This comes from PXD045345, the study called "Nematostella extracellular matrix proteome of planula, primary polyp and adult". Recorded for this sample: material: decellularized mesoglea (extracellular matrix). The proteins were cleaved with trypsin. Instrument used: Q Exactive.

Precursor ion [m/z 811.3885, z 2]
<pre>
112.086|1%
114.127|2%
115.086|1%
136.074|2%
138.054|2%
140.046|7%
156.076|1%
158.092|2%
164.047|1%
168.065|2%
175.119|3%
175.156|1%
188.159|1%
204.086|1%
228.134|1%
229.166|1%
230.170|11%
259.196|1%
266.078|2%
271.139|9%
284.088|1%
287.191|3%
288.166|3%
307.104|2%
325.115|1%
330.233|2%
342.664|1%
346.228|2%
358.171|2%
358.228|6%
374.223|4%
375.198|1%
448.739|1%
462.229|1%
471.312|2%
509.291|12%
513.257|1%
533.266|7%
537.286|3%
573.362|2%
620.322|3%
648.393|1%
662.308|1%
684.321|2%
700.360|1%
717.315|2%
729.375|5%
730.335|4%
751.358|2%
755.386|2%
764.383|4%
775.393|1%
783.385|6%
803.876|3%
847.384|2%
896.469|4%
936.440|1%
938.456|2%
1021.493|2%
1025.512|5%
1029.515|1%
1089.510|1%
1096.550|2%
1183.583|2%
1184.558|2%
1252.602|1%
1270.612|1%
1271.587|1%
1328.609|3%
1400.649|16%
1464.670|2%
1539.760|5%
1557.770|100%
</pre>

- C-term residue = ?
  R = arginine.

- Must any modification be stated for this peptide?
  Yes, it has a TMT 6/10/11-plex tag on the N-terminus, oxidation on M4 and oxidation on P11.

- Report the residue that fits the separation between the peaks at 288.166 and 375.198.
  A difference of 87.032 is observed; it matches serine (S), residue mass 87.032.

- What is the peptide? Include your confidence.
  {"[TMT6plex]-GSYM[Oxidation]YIEASSP[Oxidation]R": "high"}

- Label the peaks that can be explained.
  509.291 -> a3 | 230.170 -> whole tag | 271.139 -> y2-17 | 533.266 -> y5 | 783.385 -> b5-64 | 1025.512 -> b7-64 | 896.469 -> b6-64 | 374.223 -> b2 | 620.322 -> b4-64 | 288.166 -> y2 | 537.286 -> b3 | 175.119 -> y1 | 287.191 -> b1 | 136.074 -> imm. Y | 1021.493 -> y9-64 | 358.171 -> y3-17 | 1096.550 -> b8-64 | 346.228 -> a2 | 938.456 -> y8 | 847.384 -> b5 | 158.092 -> y1-17 | 1184.558 -> y10-64 | 1183.583 -> b9-64 | 684.321 -> b4 | 375.198 -> y3 | 1271.587 -> y11-64 | 662.308 -> y6 | 112.086 -> imm. R-17 | 775.393 -> y7 | 1089.510 -> b7 | 462.229 -> y4 | 1270.612 -> b10-64 | 259.196 -> a1